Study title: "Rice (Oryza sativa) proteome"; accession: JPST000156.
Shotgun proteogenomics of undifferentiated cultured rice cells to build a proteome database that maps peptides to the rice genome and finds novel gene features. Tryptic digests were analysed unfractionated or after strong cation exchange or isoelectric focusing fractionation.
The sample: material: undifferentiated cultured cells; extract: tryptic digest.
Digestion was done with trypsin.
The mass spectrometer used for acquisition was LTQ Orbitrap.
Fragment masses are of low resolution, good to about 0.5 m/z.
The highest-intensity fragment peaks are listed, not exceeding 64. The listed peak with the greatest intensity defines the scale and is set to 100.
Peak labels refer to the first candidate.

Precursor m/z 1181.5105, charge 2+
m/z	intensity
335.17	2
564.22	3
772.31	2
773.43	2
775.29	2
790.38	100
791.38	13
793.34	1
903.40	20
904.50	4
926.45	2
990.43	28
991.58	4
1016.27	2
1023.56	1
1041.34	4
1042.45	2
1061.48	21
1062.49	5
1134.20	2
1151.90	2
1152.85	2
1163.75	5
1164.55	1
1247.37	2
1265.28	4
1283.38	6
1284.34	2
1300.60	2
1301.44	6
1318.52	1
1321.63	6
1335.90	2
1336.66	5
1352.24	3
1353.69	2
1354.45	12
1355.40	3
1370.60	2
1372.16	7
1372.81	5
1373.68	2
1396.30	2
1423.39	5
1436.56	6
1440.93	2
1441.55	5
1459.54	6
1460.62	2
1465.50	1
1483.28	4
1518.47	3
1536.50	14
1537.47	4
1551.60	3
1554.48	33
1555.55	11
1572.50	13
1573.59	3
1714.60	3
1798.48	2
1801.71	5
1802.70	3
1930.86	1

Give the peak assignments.
* 335.17 = y2
* 564.22 = y4
* 790.38 = y6
* 791.38 = y6 isotope
* 793.34 = b8-H2O
* 903.40 = y7
* 904.50 = y7 isotope
* 990.43 = y8
* 991.58 = y8 isotope
* 1041.34 = b10
* 1042.45 = b10 isotope
* 1061.48 = y9
* 1062.49 = y9 isotope
* 1283.38 = b12-H2O
* 1284.34 = b12-H2O isotope
* 1301.44 = b12
* 1321.63 = y11
* 1354.45 = b13-H2O
* 1355.40 = b13-H2O isotope
* 1372.81 = b13
* 1373.68 = b13 isotope
* 1436.56 = y12
* 1441.55 = b14-H2O
* 1459.54 = b14
* 1460.62 = b14 isotope
* 1551.60 = y13
* 1554.48 = b15-H2O
* 1555.55 = b15-H2O isotope
* 1572.50 = b15
* 1573.59 = b15 isotope
* 1714.60 = y14
* 1801.71 = y15
* 1802.70 = y15 isotope

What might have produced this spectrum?
TGATTESYDDFLASLPENDC(+57.02)R
P(correct): 0.99

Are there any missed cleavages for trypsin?
The peptide contains none.

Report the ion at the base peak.
m/z 790.38 is identified as y6, representing the last 6 residues (PENDCR), charge 1+.